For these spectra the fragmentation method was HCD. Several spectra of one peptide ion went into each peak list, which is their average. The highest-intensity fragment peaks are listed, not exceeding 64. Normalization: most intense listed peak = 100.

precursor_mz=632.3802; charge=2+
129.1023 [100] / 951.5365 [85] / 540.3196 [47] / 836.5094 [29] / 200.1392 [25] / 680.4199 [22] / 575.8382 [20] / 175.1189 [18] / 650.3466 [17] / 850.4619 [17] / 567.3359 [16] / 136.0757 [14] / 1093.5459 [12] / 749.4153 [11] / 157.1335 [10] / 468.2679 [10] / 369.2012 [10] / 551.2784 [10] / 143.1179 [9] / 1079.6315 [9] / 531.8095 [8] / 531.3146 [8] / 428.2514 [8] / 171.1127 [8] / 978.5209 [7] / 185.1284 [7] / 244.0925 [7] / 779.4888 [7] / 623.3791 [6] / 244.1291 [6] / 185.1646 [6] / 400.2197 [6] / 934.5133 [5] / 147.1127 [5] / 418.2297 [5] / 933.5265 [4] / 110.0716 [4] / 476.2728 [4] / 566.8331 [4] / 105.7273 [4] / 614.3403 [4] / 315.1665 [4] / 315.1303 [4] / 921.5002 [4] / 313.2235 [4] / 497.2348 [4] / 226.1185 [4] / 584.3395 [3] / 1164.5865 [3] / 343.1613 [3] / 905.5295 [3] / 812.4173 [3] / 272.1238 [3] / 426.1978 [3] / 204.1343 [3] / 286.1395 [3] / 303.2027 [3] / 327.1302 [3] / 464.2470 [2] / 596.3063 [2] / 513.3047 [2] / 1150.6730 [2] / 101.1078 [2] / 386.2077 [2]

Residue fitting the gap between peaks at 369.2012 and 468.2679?
The step is 99.0667; valine (V) has residue mass 99.0684 and matches it.

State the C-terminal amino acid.
Arginine, written R.

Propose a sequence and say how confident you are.
IAKN[Deamidated]GVIVVGHR (0.99)

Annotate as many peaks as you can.
101.1078 (K immonium) | 110.0716 (H immonium) | 157.1335 (a_2) | 175.1189 (y_1) | 185.1284 (b_2) | 200.1392 (internal-AK) | 244.1291 (internal-KN[Deamidated]) | 272.1238 (internal-N[Deamidated]GV) | 313.2235 (b_3) | 315.1665 (internal-AKN[Deamidated]) | 369.2012 (y_3) | 400.2197 (internal-KN[Deamidated]GV) | 428.2514 (b_4) | 468.2679 (y_4) | 476.2728 (y_9^2) | 531.8095 (y_10-NH3^2) | 540.3196 (y_10^2) | 567.3359 (y_5) | 575.8382 (y_11^2) | 584.3395 (b_6) | 623.3791 (p-H2O^2) | 680.4199 (y_6) | 779.4888 (y_7) | 836.5094 (y_8) | 934.5133 (y_9-NH3) | 951.5365 (y_9) | 1079.6315 (y_10) | 1150.6730 (y_11)

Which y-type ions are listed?
y1, y3, y4, y5, y6, y7, y8, y9, y10 and y11.

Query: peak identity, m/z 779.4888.
At m/z 779.4888 the ion is y_7, which denotes the last 7 residues (VIVVGHR), charge 1+.